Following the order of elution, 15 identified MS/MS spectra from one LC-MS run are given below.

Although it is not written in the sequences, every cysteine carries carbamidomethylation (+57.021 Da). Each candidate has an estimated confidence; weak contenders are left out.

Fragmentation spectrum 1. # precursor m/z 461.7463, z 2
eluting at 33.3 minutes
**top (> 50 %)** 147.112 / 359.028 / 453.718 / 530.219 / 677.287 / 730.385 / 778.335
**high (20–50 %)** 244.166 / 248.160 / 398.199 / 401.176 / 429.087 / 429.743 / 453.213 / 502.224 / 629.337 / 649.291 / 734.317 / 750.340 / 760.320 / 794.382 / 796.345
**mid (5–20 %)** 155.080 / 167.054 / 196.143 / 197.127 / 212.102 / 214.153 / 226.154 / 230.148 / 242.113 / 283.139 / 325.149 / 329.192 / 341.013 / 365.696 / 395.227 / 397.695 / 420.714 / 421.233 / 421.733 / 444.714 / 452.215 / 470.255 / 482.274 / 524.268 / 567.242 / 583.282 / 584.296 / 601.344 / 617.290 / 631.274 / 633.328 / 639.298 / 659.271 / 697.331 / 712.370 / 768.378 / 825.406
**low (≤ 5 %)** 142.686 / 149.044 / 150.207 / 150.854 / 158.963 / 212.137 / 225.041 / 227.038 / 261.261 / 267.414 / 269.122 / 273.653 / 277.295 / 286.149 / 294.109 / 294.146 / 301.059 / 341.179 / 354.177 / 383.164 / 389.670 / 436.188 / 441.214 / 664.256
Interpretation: KPNAAFM[+15.9949]K 0.90
Theoretical neutral mass: 921.4742 Da
Share of listed intensity explained: 24%
Peak assignments: y1 +K 147.11 | y2 +M[+15.9949] 294.15 | y3 +F 441.21 | y5 +AA 583.28 | y6 +N 697.33 | y7 +P 794.38 | y7²⁺ 397.70 | b2 +KP 226.15 | b5 +NAA 482.27 | b6 +F 629.34 | y2-CH4SO 230.15 | y6-CH4SO 633.33 | y7-CH4SO 730.39 | y7-CH4SO²⁺ 365.70 | b7-CH4SO 712.37 | a6 601.34 | p-CH4SO²⁺ 429.74
Probable second peptide in the scan: ERDEFTK (2+, m/z 462.72): y2 248.16 | b2 286.15 | y3 395.23 | b3 401.18 | y4 524.27 | b4 530.22 | y5 639.30 | b5 677.29 | b6 778.34

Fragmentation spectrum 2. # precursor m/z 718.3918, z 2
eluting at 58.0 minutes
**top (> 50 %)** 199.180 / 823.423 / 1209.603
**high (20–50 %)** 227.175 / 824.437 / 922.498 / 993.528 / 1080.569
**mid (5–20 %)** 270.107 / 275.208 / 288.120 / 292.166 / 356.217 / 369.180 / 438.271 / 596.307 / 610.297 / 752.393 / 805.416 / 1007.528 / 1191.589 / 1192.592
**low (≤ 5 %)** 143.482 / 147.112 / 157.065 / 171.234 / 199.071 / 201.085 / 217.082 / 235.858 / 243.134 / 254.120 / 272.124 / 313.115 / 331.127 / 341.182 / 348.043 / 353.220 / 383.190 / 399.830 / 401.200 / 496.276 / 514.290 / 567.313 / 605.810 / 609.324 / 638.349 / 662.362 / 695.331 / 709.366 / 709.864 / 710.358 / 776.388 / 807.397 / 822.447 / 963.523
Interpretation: LIESAVANAEYKK 0.99
Theoretical neutral mass: 1434.7718 Da
Share of listed intensity explained: 79%
Protein match: Large ribosomal subunit protein uL22 (rplV, Q6MJ19)
Position in protein: 50-62
Peak assignments: y1 +K 147.11 | y2 +K 275.21 | y3 +Y 438.27 | y4 +E 567.31 | y5 +A 638.35 | y6 +N 752.39 | y7 +A 823.42 | y8 +V 922.50 | y9 +A 993.53 | y10 +S 1080.57 | y11 +E 1209.60 | b2 +LI 227.18 | b3 +E 356.22 | b5 +SA 514.29 | y7-H2O 805.42 | y11-H2O 1191.59 | y11-NH3 1192.59 | y11-H2O²⁺ 596.31 | b5-H2O 496.28 | a2 199.18 | int(ES-H2O) 199.07 | int(AE) 201.09 | int(ES) 217.08 | int(IE) 243.13 | int(ESA-H2O) 270.11 | int(ESA) 288.12 | int(YK) 292.17 | int(IESA) 401.20

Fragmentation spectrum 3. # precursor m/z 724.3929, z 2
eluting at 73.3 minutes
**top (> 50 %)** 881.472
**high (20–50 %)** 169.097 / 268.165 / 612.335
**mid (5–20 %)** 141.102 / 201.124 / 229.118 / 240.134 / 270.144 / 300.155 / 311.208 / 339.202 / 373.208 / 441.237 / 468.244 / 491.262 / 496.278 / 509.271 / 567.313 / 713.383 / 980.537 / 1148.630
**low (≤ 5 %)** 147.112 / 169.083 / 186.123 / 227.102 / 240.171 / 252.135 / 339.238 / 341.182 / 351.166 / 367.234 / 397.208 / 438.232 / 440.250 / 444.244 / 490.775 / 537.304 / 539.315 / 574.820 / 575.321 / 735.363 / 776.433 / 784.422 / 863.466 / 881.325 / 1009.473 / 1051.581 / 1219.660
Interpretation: VEAPAVPATPAAPEK 0.99
Theoretical neutral mass: 1446.7718 Da
Share of listed intensity explained: 89%
Protein match: Probable O-linked GlcNAc transferase (Bd3840, Q6MGT2)
Position in protein: 84-98
Peak assignments: y1 +K 147.11 | y3 +PE 373.21 | y4 +A 444.24 | y6 +PA 612.34 | y7 +T 713.38 | y8 +A 784.42 | y9 +P 881.47 | y9²⁺ 441.24 | y10 +V 980.54 | y10²⁺ 490.78 | y11 +A 1051.58 | y12 +P 1148.63 | y12²⁺ 574.82 | y13 +A 1219.66 | b2 +VE 229.12 | b3 +A 300.16 | b4 +P 397.21 | b5 +A 468.24 | b6 +V 567.31 | y9-H2O 863.47 | a2 201.12 | a5 440.25 | a6 539.32 | int(AP-CO) 141.10 | int(AP) 169.10 | int(PE) 227.10 | int(APA) 240.13 | int(PAT-H2O) 252.14 | int(PAV) 268.17 | int(PAT) 270.14 | int(APAV) 339.20 | int(ATPA) 341.18 | int(PATPA) 438.23 | int(PATPAA) 509.27 | int(PAVPAT) 537.30 | y12²⁺+i 575.32

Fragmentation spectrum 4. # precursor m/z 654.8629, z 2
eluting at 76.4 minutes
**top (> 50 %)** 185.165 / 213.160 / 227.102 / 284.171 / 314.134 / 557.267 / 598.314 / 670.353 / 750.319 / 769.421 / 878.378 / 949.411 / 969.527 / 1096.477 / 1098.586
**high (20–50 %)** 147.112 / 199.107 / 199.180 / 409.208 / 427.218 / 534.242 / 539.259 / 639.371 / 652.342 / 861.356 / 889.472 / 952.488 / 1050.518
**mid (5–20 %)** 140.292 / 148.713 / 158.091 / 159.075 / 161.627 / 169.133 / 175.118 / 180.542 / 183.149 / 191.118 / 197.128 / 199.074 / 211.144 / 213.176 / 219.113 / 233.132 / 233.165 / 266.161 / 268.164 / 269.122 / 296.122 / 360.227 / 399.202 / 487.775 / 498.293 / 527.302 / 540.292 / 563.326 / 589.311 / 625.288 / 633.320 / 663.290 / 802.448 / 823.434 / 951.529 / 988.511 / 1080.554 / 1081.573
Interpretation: LPESLVLGTDHK 0.99
Theoretical neutral mass: 1307.7085 Da
Share of listed intensity explained: 53%
Protein match: Thiol:disulfide interchange protein (B9G79_04535, A0A1Z3N608)
Position in protein: 149-160
Peak assignments: y1 +K 147.11 | y2 +H 284.17 | y3 +D 399.20 | y5 +GT 557.27 | y6 +L 670.35 | y7 +V 769.42 | y9 +SL 969.53 | y10 +E 1098.59 | y11²⁺ +P 598.31 | b2 +LP 211.14 | b4 +ES 427.22 | b5 +L 540.29 | b6 +V 639.37 | y2-H2O 266.16 | y5-H2O 539.26 | y6-H2O 652.34 | y9-H2O 951.53 | y10-H2O 1080.55 | y10-NH3 1081.57 | y11-H2O²⁺ 589.31 | b4-H2O 409.21 | a2 183.15 | int(GT) 159.08 | int(PE-CO) 199.11 | int(PE) 227.10 | int(PES-H2O) 296.12 | int(PES) 314.13
Probable second peptide in the scan: VLFAQSEMNNR (2+, m/z 654.82): y1 175.12 | b2 213.16 | b3 360.23 | y4 534.24 | y5 663.29 | y6 750.32 | y7 878.38 | y8 949.41 | y9 1096.48

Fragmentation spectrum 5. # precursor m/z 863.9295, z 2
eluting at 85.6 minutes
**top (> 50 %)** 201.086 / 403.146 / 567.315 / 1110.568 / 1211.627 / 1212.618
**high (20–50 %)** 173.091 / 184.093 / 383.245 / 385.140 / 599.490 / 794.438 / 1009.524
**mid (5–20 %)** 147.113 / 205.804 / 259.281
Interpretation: AESDITTSQAGVSLGYK 0.99
Theoretical neutral mass: 1725.8421 Da
Share of listed intensity explained: 74%
Protein match: Outer membrane protein beta-barrel domain-containing protein (Bd2985, Q6MJ08)
Position in protein: 152-168
Peak assignments: y1 +K 147.11 | y5 567.32 | y8 +AGV 794.44 | y10 +SQ 1009.52 | y11 +T 1110.57 | y12 +T 1211.63 | b2 +AE 201.09 | b4 +SD 403.15 | b4-H2O 385.14 | a2 173.09

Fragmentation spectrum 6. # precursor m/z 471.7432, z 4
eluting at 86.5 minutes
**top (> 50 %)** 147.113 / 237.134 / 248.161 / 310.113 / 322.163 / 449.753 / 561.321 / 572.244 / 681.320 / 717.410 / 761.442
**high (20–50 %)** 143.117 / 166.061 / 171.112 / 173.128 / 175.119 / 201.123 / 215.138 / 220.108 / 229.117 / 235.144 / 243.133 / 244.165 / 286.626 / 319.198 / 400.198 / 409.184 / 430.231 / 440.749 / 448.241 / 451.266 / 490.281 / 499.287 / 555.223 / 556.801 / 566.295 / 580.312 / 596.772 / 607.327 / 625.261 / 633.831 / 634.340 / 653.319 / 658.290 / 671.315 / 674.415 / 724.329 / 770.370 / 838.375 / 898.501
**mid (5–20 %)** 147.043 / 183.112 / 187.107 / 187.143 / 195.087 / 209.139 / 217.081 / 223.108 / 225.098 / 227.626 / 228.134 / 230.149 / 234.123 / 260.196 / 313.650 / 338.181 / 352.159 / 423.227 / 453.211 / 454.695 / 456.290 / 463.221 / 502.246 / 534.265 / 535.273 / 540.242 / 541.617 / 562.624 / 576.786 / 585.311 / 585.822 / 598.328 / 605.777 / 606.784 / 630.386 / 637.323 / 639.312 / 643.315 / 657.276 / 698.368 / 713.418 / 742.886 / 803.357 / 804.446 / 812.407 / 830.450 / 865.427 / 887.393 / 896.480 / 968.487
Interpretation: YVHGDVTDVHSLLEATK 0.99
Theoretical neutral mass: 1882.9425 Da
Share of listed intensity explained: 60%
Protein match: Dihydroflavonol 4-reductase (B9G79_17580, A0A1Z3NCR4)
Position in protein: 48-64
Peak assignments: y1 +K 147.11 | y2 +T 248.16 | y3 +A 319.20 | y4 +E 448.24 | y5 +L 561.32 | y6 +L 674.42 | y7 +S 761.44 | y8 +H 898.50 | y8²⁺ 449.75 | y9²⁺ +V 499.29 | y10²⁺ +D 556.80 | y11²⁺ +T 607.33 | y14²⁺ +GDV 742.89 | b3 +YVH 400.20 | b4²⁺ +G 229.12 | b5 +D 572.24 | b5²⁺ 286.63 | b6 +V 671.32 | b8 +TD 887.39 | b11²⁺ +VHS 605.78 | y2-H2O 230.15 | y4-H2O 430.23 | y8-H2O²⁺ 440.75 | y9-H2O²⁺ 490.28 | b4-H2O²⁺ 220.11 | b11-H2O²⁺ 596.77 | b12-H2O²⁺ 653.32 | a2 235.14 | int(VT-CO) 173.13 | int(VT-H2O) 183.11 | int(HG) 195.09 | int(VT) 201.12 | int(VH-CO) 209.14 | int(LE-CO) 215.14 | int(TD) 217.08 | int(HS) 225.10 | int(VH) 237.13 | int(LE) 243.13 | int(HGD) 310.11 | int(HSL) 338.18 | int(DVH) 352.16 | int(VHGD) 409.18 | int(HSLL) 451.27 | int(TDVH) 453.21

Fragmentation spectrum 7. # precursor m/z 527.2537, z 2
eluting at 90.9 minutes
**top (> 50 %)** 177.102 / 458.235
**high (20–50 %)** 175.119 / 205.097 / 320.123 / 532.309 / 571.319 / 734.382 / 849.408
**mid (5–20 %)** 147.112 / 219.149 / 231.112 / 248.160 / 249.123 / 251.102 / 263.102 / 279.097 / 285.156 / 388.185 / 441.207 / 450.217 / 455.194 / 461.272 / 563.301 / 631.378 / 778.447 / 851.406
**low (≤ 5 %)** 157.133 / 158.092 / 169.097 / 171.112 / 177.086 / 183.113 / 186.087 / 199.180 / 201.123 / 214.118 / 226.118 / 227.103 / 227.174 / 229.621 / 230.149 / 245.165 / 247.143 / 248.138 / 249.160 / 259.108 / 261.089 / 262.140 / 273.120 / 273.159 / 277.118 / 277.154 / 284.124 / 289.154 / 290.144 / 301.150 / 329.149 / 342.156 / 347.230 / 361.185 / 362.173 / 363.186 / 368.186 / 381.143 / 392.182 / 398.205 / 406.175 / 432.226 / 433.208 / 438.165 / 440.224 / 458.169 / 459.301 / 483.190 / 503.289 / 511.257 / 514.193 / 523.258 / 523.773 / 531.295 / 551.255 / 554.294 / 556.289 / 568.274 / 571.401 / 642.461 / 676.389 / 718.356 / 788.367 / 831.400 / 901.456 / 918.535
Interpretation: GFDYLPADR 0.99
Theoretical neutral mass: 1052.4927 Da
Share of listed intensity explained: 61%
Protein match: Uncharacterized protein (B9G79_11535, A0A1Z3N9L0)
Position in protein: 840-848
Peak assignments: y1 +R 175.12 | y2 +D 290.14 | y3 +A 361.19 | y4 +P 458.24 | y4²⁺ 229.62 | y5 +L 571.32 | y6 +Y 734.38 | y7 +D 849.41 | b2 +GF 205.10 | b3 +D 320.12 | b4 +Y 483.19 | y1-NH3 158.09 | y2-NH3 273.12 | y4-H2O 440.22 | y4-NH3 441.21 | y5-NH3 554.29 | y5-H2O²⁺ 277.15 | y7-H2O 831.40 | a2 177.10 | a4 455.19 | int(PA) 169.10 | int(DY-CO) 251.10 | int(FD) 263.10 | int(DY) 279.10 | int(PAD) 284.12 | int(DYL) 392.18
Probable second peptide in the scan: EFFVANVTK (2+, m/z 527.78): y1 147.11 | y2 248.16 | b2 277.12 | y3 347.23 | y4 461.27 | b4 523.26 | y5 532.31 | y6 631.38 | y7 778.45

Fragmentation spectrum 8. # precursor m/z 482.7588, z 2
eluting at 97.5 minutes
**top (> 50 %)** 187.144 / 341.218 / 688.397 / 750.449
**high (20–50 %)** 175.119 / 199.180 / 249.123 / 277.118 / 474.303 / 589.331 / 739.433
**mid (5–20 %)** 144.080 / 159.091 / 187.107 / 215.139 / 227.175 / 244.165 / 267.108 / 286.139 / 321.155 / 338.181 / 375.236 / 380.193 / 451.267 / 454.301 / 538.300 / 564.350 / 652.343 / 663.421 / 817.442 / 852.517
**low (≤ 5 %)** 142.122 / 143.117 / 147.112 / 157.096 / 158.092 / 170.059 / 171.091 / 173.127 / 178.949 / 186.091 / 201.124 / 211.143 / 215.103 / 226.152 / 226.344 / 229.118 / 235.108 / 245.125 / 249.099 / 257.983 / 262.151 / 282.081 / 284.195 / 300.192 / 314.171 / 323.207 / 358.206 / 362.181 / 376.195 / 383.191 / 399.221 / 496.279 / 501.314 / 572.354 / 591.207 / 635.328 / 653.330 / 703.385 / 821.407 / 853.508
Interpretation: FEVDVLSR 0.99
Theoretical neutral mass: 963.5025 Da
Share of listed intensity explained: 32%
Peak assignments: y1 +R 175.12 | y2 +S 262.15 | y3 +L 375.24 | y4 +V 474.30 | y5 +D 589.33 | y6 +V 688.40 | y7 +E 817.44 | b2 +FE 277.12 | y1-NH3 158.09 | y2-NH3 245.13 | y3-NH3 358.21 | a2 249.12 | int(VLS) 300.19 | int(VDV) 314.17
Probable second peptide in the scan: LLGVEIPPK (2+, m/z 483.31): y1 147.11 | b2 227.18 | y2 244.17 | b3 284.20 | y3 341.22 | y4 454.30 | y7 739.43 | y8 852.52

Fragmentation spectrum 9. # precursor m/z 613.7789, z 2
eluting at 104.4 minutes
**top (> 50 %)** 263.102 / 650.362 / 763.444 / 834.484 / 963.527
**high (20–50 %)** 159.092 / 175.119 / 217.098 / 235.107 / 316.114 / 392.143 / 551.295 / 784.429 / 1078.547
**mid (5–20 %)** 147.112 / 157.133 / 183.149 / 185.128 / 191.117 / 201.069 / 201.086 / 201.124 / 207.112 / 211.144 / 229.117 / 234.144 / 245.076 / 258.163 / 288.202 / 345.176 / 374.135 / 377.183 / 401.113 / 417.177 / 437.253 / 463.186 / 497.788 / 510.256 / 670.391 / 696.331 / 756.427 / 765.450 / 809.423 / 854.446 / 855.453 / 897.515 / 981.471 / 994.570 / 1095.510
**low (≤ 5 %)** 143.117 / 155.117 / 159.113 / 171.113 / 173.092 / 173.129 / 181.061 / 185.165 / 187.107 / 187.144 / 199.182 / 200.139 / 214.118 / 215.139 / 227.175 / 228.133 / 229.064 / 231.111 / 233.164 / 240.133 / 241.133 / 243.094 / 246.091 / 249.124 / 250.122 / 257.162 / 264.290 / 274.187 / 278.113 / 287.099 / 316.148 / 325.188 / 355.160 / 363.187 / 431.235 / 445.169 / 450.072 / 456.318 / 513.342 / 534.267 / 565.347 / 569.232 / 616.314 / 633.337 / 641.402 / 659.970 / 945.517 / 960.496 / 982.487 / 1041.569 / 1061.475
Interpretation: MNGDIWFESK 0.90
Theoretical neutral mass: 1225.5438 Da
Share of listed intensity explained: 12%
Protein match: histidine kinase (B9G79_02235, A0A1Z3N4R2)
Position in protein: 266-275
Peak assignments: y1 +K 147.11 | y2 +S 234.14 | y3 +E 363.19 | y4 +F 510.26 | y5 +W 696.33 | y6 +I 809.42 | y8 +GD 981.47 | y9 +N 1095.51 | b2 +MN 246.09 | y3-H2O 345.18 | b2-NH3 229.06 | b4-NH3 401.11 | imm W 159.09

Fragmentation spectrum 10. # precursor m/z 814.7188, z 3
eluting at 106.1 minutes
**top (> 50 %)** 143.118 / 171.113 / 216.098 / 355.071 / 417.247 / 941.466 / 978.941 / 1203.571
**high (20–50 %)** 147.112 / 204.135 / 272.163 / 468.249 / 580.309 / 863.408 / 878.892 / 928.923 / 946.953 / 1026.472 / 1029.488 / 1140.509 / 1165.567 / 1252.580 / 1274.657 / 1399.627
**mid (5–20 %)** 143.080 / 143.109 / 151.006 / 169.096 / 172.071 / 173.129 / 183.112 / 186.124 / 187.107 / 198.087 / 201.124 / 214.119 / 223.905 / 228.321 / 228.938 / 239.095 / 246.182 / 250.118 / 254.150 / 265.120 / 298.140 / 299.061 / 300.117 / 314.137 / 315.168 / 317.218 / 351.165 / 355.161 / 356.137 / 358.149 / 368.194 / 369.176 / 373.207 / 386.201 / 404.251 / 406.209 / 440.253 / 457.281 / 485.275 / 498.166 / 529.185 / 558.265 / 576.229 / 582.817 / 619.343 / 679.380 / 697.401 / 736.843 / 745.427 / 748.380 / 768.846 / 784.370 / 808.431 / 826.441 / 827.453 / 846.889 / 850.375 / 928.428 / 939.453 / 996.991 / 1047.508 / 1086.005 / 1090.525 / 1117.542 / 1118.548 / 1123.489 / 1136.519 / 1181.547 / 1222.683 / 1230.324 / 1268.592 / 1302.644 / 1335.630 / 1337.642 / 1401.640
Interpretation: LRDQLAEDFDVNYDESQSIGK 0.99
Theoretical neutral mass: 2441.1347 Da
Share of listed intensity explained: 26%
Protein match: Glycine--tRNA ligase (glyQS, Q6MNT9)
Position in protein: 369-389
Peak assignments: y1 +K 147.11 | y2 +G 204.14 | y3 +I 317.22 | y4 +S 404.25 | y6 +SQ 619.34 | y7 +E 748.38 | y8 +D 863.41 | y9 +Y 1026.47 | y10 +N 1140.51 | b6 697.40 | b7 +E 826.44 | b8 +D 941.47 | b10 +FD 1203.57 | b11 +V 1302.64 | y2-H2O 186.12 | y2-NH3 187.11 | y10-NH3 1123.49 | b3-NH3 368.19 | b6-H2O 679.38 | b7-H2O 808.43 | b12-NH3 1399.63 | int(QSIG) 386.20

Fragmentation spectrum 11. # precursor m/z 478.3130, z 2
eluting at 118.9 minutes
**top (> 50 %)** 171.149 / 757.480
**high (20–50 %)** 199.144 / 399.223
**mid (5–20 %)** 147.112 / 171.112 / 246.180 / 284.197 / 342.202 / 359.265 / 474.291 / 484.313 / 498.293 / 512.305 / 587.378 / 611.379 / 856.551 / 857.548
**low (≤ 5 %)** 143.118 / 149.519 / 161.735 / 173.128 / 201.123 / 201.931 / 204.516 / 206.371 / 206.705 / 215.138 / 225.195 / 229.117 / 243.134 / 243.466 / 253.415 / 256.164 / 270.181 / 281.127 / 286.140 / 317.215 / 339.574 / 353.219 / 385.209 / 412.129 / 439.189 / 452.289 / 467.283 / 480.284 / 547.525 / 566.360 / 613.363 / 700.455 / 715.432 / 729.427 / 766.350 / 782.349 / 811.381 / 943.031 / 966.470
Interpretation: VVGLLDIVK 0.99
Theoretical neutral mass: 954.6114 Da
Share of listed intensity explained: 72%
Protein match: Biopolymer transporter ExbD (B9G79_15935, A0A1Z3NBU7)
Position in protein: 112-120
Peak assignments: y1 +K 147.11 | y2 +V 246.18 | y3 +I 359.27 | y4 +D 474.29 | y5 +L 587.38 | y6 +L 700.46 | y7 +G 757.48 | y8 +V 856.55 | b2 +VV 199.14 | b3 +G 256.16 | a2 171.15 | int(GL-CO) 143.12 | int(GL) 171.11 | int(LD-CO) 201.12 | int(LD) 229.12 | int(VGL) 270.18 | int(GLL) 284.20 | int(LLD) 342.20 | int(GLLD) 399.22

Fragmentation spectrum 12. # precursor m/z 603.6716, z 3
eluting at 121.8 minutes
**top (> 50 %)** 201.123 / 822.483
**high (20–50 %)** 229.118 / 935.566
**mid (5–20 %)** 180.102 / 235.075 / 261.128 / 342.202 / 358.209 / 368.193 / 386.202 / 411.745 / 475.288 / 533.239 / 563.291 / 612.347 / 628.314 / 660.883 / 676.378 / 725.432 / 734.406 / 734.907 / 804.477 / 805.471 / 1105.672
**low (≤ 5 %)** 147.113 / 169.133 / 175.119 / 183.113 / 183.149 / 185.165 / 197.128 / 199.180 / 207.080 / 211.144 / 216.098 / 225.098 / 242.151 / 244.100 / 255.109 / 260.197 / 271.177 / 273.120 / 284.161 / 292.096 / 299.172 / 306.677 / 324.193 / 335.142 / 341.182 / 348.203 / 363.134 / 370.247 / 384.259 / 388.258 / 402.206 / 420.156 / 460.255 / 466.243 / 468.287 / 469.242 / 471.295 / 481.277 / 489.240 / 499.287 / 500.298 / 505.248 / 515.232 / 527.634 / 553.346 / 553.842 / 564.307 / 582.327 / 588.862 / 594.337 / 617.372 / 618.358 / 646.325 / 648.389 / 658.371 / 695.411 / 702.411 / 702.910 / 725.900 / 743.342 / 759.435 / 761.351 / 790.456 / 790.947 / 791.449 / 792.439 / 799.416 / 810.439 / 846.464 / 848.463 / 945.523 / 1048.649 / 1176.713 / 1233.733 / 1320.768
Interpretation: DLLM[+15.9949]SGAGLLPLHSQLK 0.99
Theoretical neutral mass: 1807.9866 Da
Share of listed intensity explained: 75%
Protein match: Uncharacterized protein (Bd2852, Q6MJC8)
Position in protein: 107-123
Peak assignments: y1 +K 147.11 | y2 +L 260.20 | y3 +Q 388.26 | y4 +S 475.29 | y5 +H 612.35 | y5²⁺ 306.68 | y6 +L 725.43 | y7 +P 822.48 | y7²⁺ 411.75 | y8 +L 935.57 | y8²⁺ 468.29 | y9 +L 1048.65 | y10 +G 1105.67 | y10²⁺ 553.35 | y11 +A 1176.71 | y11²⁺ 588.86 | y12 +G 1233.73 | y12²⁺ 617.37 | y13 +S 1320.77 | y13²⁺ 660.88 | y14²⁺ +M[+15.9949] 734.41 | y15²⁺ +L 790.95 | y15³⁺ 527.63 | b2 +DL 229.12 | b3 +L 342.20 | b4 +M[+15.9949] 489.24 | b8 761.35 | y3-H2O 370.25 | y5-H2O 594.34 | y7-H2O 804.48 | b3-H2O 324.19 | b8-H2O 743.34 | b9-CH4SO 810.44 | a2 201.12 | int(LP-CO) 183.15 | int(M[+15.9949]S-CO) 207.08 | int(LP) 211.14 | int(SQ) 216.10 | int(HS) 225.10 | int(M[+15.9949]S) 235.08 | int(QL) 242.15 | int(LM[+15.9949]) 261.13 | int(SGAG) 273.12 | int(M[+15.9949]SG) 292.10 | int(GAGL) 299.17 | int(PLH) 348.20 | int(M[+15.9949]SGA) 363.13 | int(LHSQ) 466.24 | int(PLHSQ) 563.29 | int(PLHSQL) 676.38 | y10²⁺+i 553.84 | y14²⁺+i 734.91 | y15²⁺+i 791.45

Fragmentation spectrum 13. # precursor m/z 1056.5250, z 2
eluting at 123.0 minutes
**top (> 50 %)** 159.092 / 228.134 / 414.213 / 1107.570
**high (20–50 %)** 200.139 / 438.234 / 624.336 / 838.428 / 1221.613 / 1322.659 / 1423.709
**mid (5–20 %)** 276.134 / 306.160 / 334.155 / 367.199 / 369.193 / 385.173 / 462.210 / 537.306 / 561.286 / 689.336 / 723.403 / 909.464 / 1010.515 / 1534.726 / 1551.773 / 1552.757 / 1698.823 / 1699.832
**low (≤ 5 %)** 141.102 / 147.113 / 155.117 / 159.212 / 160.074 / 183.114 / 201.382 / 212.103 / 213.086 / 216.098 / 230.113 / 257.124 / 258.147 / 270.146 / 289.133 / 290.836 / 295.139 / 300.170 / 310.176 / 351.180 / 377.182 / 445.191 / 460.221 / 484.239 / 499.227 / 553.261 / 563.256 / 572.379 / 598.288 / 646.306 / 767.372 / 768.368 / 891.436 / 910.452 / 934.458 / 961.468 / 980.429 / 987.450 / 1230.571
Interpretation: NIWFQTTNPTADVSVAGYK 0.99
Theoretical neutral mass: 2111.0324 Da
Share of listed intensity explained: 88%
Protein match: Fibrinogen C-terminal domain-containing protein (Bd2581, Q6MK33)
Position in protein: 183-201
Peak assignments: y1 +K 147.11 | y2 +Y 310.18 | y3 +G 367.20 | y4 +A 438.23 | y5 +V 537.31 | y6 +S 624.34 | y7 +V 723.40 | y8 +D 838.43 | y9 +A 909.46 | y10 +T 1010.52 | y11 +P 1107.57 | y12 +N 1221.61 | y13 +T 1322.66 | y14 +T 1423.71 | y15 +Q 1551.77 | y16 +F 1698.82 | b2 +NI 228.13 | b3 +W 414.21 | b4 +F 561.29 | b5 +Q 689.34 | b7 +TT 891.44 | y15-NH3 1534.73 | y15-H2O²⁺ 767.37 | y17-NH3²⁺ 934.46 | a2 200.14 | int(NP) 212.10 | int(TN) 216.10 | int(QT) 230.11 | int(SVA) 258.15 | int(PTA) 270.15 | int(FQ) 276.13 | int(IW) 300.17 | int(WF-CO) 306.16 | int(WF) 334.16 | int(FQT) 377.18 | int(PTAD) 385.17 | int(WFQ) 462.21 | int(PTADV) 484.24 | imm W 159.09 | y16+i 1699.83

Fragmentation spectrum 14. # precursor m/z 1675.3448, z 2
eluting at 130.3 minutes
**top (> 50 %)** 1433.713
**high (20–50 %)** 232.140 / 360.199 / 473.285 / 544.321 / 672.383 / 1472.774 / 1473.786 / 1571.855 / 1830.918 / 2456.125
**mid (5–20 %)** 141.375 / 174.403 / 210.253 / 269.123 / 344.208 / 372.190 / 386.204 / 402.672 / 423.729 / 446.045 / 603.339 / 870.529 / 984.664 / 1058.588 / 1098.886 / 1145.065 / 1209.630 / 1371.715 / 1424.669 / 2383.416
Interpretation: VTGNIPGNAAGFYGSLSGDVTGGQASTVVQALQGR 0.90
Theoretical neutral mass: 3348.6698 Da
Share of listed intensity explained: 54%
Protein match: Cell wall surface anchor family protein (Bd2872, Q6MJA9)
Position in protein: 450-484
Peak assignments: y2 +GR 232.14 | y3 +Q 360.20 | y4 +L 473.29 | y5 +A 544.32 | y6 +Q 672.38 | y8 +VV 870.53 | y10 +ST 1058.59 | y14 1371.72 | y15 +T 1472.77 | y16 +V 1571.86 | y19 +SGD 1830.92 | b4 372.19 | y30-NH3²⁺ 1424.67 | int(PGN) 269.12 | int(TGNI) 386.20 | y15+i 1473.79

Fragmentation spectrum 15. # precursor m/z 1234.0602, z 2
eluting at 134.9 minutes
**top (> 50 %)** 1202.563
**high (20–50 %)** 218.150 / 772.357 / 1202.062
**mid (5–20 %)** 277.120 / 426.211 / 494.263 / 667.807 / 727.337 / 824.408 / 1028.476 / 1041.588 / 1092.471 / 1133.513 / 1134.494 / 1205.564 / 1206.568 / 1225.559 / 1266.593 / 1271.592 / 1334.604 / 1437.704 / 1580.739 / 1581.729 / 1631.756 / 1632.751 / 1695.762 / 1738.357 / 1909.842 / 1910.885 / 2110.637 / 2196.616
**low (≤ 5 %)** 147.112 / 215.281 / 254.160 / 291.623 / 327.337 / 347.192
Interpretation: RPGDTAEM[+15.9949]AFLEFVDYDFEAK 0.99
Theoretical neutral mass: 2466.1049 Da
Share of listed intensity explained: 67%
Protein match: Large ribosomal subunit protein bL17 (rplQ, Q6MJ37)
Position in protein: 104-124
Peak assignments: y1 +K 147.11 | y2 +A 218.15 | y3 +E 347.19 | y4 +F 494.26 | y6 +YD 772.36 | y9 +FVD 1133.51 | b2 +RP 254.16 | b4 +GD 426.21 | b7 +TAE 727.34 | b10 +M[+15.9949]AF 1092.47 | b11 +L 1205.56 | b12 +E 1334.60 | b12²⁺ 667.81 | b14 +FV 1580.74 | b15 +D 1695.76 | b10-CH4SO 1028.48 | p-CH4SO²⁺ 1202.06 | p-NH3²⁺ 1225.56 | p-CH4SO²⁺+i 1202.56

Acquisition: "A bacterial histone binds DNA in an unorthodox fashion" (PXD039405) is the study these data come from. The sample: organism: Bdellovibrio bacteriovorus; material: cells; extract: whole cell extract; method: Q Exactive, HCD, 120 min gradient. Digestion protease: trypsin. Fragmented using HCD.